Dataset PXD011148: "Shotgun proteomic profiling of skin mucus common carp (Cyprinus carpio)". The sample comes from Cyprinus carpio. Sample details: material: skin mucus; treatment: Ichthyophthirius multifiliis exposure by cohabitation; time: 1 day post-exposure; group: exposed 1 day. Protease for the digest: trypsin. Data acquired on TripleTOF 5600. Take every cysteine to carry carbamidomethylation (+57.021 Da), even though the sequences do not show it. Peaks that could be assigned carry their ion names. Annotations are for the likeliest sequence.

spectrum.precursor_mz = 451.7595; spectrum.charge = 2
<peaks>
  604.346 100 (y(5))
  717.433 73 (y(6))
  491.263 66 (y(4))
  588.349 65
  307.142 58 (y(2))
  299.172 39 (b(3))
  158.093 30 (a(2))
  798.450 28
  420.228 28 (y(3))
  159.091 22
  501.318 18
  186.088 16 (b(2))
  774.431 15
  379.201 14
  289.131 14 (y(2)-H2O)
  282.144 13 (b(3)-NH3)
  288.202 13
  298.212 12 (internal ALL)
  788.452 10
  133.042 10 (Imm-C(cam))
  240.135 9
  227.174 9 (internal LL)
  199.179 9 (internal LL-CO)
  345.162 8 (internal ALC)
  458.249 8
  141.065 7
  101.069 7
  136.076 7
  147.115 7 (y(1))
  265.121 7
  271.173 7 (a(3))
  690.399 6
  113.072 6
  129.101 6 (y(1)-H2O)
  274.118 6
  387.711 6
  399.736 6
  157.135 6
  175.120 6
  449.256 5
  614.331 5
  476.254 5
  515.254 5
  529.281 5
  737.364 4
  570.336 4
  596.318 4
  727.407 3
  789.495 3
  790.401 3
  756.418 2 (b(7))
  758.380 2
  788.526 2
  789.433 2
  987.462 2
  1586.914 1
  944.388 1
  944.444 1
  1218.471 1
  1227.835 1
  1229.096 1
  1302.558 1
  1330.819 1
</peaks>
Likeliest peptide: NALLALCK
P(correct): 99%
Close rivals: none
Modified residues: only the fixed ones | Calculated mass: 901.5055 Da | Precursor error: -1.2 ppm | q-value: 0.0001 | Species: Cyprinus carpio | Measured neutral mass: 901.504 Da | Order not fixed by the main ion series: N1-A2